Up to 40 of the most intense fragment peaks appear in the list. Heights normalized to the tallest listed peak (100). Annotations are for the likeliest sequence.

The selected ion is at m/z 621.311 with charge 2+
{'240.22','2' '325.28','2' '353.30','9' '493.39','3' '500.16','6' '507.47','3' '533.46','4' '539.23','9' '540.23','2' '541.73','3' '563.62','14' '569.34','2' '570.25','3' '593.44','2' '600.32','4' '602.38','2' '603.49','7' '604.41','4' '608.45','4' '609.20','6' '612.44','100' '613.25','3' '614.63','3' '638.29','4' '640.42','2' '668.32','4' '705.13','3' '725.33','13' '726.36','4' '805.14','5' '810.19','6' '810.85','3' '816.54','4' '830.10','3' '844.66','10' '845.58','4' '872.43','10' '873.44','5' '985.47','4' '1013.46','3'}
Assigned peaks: 240.22 = b2-17, 353.30 = b3-17, 493.39 = y8(2+), 500.16 = b4-17, 539.23 = y4, 540.23 = y4 13C, 612.44 = p-18(2+), 638.29 = y5, 725.33 = y6, 726.36 = y6 13C, 872.43 = y7, 873.44 = y7 13C, 985.47 = y8
Rank 1: QQIFSVNYDK
ID confidence: high
Chemical formula: C56H84N14O18
Monoisotopic mass: 1240.6088 Da
Intensity explained: 60%
Bonds covered: 5 of 9
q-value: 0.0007
Precursor neutral mass: 1240.607 Da
Residues whose order the peaks leave open: N7-K10

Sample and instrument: Species listed for the study: Bathymodiolus thermophilus and Bathymodiolus azoricus. Recorded for this sample: material: gill tissue. enzyme=trypsin. Fragment m/z values are accurate only to about 0.5.